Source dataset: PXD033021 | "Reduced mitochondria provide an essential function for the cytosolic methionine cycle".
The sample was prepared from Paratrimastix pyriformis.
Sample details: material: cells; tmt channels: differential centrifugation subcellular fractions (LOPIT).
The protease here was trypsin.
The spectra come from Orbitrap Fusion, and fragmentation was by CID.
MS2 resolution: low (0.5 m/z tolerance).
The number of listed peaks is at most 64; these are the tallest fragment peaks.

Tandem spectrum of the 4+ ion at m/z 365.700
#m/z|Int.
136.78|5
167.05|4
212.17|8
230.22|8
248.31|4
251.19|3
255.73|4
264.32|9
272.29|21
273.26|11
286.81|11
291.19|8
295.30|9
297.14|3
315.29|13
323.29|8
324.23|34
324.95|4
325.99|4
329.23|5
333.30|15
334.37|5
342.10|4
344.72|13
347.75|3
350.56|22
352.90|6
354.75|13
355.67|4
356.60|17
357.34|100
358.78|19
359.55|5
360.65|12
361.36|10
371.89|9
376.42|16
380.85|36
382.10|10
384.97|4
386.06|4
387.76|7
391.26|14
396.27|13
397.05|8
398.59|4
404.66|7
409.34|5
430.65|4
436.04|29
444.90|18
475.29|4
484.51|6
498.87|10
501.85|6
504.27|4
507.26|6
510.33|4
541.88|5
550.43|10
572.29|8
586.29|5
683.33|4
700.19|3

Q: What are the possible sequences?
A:
- (+229.16)-MPNQLHTHPR [very high, 99%]

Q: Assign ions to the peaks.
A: 272.29 = y2 | 315.29 = y5-H2O^2 | 324.23 = y5^2 | 333.30 = a1 | 371.89 = y6-H2O^2 | 380.85 = y6^2 | 409.34 = y3 | 444.90 = y7^2 | 501.85 = y8^2 | 510.33 = y4 | 550.43 = y9^2 | 572.29 = b3

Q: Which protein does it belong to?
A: Importin subunit alpha-2 (PAPYR_2964, A0ABQ8UQL1), residues 1 to 10.